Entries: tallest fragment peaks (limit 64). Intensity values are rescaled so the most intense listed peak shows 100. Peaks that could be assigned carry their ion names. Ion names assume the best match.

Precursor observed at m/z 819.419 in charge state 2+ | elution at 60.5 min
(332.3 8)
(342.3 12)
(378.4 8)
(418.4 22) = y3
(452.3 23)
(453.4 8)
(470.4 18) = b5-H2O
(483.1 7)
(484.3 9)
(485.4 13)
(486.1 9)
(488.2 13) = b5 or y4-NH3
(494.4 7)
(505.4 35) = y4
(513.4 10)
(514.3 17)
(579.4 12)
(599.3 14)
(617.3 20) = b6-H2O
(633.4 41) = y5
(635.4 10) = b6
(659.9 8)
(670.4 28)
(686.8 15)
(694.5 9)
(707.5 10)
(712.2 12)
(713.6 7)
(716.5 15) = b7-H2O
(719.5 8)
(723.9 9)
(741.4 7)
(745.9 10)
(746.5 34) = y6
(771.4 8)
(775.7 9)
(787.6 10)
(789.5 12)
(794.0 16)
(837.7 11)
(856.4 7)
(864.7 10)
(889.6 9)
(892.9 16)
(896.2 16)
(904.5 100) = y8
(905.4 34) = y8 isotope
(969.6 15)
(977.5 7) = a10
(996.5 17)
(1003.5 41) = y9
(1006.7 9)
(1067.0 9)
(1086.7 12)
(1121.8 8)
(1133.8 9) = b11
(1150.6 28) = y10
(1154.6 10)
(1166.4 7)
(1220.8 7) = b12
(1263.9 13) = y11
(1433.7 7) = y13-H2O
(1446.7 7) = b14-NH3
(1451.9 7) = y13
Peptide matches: {"SVSTLM(+15.99)VSALQSGWR": 0.99}
Modifications: oxidation on M6; Chemical formula: C70H116N20O23S; Calculated monoisotopic mass: 1636.8243 Da; Share of listed intensity explained: 49%; Backbone bonds with an ion: 9 of 14; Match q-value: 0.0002; Measured neutral mass: 1636.823 Da; Stretches of unproven order: S1-V2, S3-T4, S8-A9, G13-R15

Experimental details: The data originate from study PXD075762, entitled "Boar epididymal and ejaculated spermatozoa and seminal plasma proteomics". The sample is from Sus scrofa domesticus. Enzymatic digestion was performed using trypsin. Precursors were fragmented using CID; instrument: LTQ Orbitrap Velos. Fragment masses are of low resolution, good to about 0.5 m/z.